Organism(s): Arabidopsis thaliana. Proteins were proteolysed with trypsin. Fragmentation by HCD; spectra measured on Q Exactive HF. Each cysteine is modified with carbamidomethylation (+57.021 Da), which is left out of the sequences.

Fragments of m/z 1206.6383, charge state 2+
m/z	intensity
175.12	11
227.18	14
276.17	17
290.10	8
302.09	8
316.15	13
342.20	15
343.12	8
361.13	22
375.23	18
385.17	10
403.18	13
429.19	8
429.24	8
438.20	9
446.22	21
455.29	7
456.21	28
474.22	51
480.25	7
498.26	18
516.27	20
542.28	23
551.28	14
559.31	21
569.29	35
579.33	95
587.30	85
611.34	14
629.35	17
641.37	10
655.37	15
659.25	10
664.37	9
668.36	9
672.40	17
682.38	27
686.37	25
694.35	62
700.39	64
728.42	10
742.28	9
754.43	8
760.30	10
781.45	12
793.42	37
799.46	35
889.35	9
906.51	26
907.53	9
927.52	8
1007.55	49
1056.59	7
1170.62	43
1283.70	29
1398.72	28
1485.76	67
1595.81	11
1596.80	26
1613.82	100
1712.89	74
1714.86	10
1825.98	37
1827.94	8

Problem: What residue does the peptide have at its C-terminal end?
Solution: Residue: arginine (R).

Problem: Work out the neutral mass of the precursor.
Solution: Multiplying (m/z − 1.00728) by 2 gives a neutral mass of 2411.262 Da.

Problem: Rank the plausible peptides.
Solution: ASSDLLLVQSDLYTLVDGFVTR
Posterior probability: 99%

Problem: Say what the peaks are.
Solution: y(1) 175.12; y(2) 276.17; y(3) 375.23; y(5) 579.33; y(6) 694.35; y(7) 793.42; y(8) 906.51; y(9) 1007.55; y(10) 1170.62; y(11) 1283.70; y(12) 1398.72; y(13) 1485.76; y(14) 1613.82; y(15) 1712.89; y(16) 1825.98; b(4) 361.13; b(5) 474.22; b(6) 587.30; b(7) 700.39; b(8) 799.46; b(9) 927.52; y(14)-H2O 1595.81; y(14)-NH3 1596.80; b(4)-H2O 343.12; b(5)-H2O 456.21; b(6)-H2O 569.29; b(7)-H2O 682.38; b(8)-H2O 781.45; a(5) 446.22; a(6) 559.31; a(7) 672.40; LL internal 227.18; SSD internal 290.10; SDL internal 316.15; DLL internal 342.20; SSDL internal 403.18; SDLL internal 429.24; DLLL internal 455.29

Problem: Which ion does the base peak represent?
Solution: What appears at m/z 1613.82 is y(14), namely the last 14 residues (QSDLYTLVDGFVTR), charge 1+.

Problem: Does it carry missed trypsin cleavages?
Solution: The peptide contains none.